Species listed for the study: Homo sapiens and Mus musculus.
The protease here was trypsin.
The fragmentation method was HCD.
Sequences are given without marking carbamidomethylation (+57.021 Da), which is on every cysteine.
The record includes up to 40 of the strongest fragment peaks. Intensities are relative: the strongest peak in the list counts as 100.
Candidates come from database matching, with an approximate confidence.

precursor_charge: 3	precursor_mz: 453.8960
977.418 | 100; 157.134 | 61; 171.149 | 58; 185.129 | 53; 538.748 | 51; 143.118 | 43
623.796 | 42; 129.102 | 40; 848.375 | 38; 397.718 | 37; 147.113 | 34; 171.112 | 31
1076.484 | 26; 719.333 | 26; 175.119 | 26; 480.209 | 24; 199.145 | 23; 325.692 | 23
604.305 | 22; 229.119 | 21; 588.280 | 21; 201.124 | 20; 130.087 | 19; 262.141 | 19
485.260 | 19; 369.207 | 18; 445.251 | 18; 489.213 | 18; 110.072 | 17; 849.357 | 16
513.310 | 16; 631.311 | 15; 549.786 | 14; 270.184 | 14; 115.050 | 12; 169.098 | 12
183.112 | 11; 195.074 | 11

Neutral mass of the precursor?
Applying (m/z − 1.00728) × 3 yields 1358.666 Da.

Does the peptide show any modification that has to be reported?
No, nothing to report.

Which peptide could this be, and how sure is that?
IAVVEEDGREDK
Est. probability: 99%
Next best: none found

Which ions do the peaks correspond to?
977.418 y8+ | 157.134 a2+ | 171.149 VV-CO internal | 185.129 b2+ | 538.748 y9++ | 143.118 AV-CO internal | 623.796 y11++ | 129.102 y1-H2O+ | 848.375 y7+ | 147.113 y1+ | 171.112 AV internal | 1076.484 y9+ | 719.333 y6+ | 480.209 y8-H2O++ | 199.145 VV internal | 604.305 y5+ | 229.119 VE internal | 588.280 y10++ | 201.124 VE-CO internal | 130.087 y1-NH3+ | 262.141 y2+ | 489.213 y8++